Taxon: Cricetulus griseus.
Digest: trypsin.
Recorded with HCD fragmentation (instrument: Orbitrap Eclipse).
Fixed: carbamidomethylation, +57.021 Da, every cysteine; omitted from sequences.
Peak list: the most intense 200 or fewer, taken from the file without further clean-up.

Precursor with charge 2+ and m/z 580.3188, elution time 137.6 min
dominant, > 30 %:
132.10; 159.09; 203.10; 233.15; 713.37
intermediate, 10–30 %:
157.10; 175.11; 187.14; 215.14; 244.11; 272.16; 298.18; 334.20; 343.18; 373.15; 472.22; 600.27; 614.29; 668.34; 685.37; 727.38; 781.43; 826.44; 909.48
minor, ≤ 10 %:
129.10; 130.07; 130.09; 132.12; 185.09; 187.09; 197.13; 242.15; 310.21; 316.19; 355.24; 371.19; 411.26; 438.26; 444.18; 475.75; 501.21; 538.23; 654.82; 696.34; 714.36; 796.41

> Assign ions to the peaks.
m/z 132.10: y1+ +I
m/z 233.15: y2+ +T
m/z 334.20: y3+ +T
m/z 157.10: b2+ +VG
m/z 343.18: b3+ +W
m/z 472.22: b4+ +E
m/z 600.27: b5+ +Q
m/z 713.37: b6+ +L
m/z 826.44: b7+ +L
m/z 215.14: y2-H2O+
m/z 316.19: y3-H2O+
m/z 696.34: b6-NH3+
m/z 909.48: b8-H2O+
m/z 129.10: a2+
m/z 175.11: TT-CO internal
m/z 185.09: TT-H2O internal
m/z 203.10: TT internal
m/z 242.15: QL internal
m/z 244.11: GW internal
m/z 355.24: QLL internal
m/z 371.19: EQL internal
m/z 373.15: GWE internal
m/z 444.18: WEQ internal
m/z 501.21: GWEQ internal
m/z 159.09: imm(W)

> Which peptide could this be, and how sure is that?
VGWEQLLTTI
Probability: 0.99
Other contenders: none

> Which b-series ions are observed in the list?
b2, b3, b4, b5, b6 and b7.

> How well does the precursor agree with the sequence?
The calculated m/z is 580.3215, so the error is -4.7 ppm.

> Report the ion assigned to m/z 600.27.
m/z: 600.27 | Ion: b5+ | Description: the first 5 residues (VGWEQ), charge 1+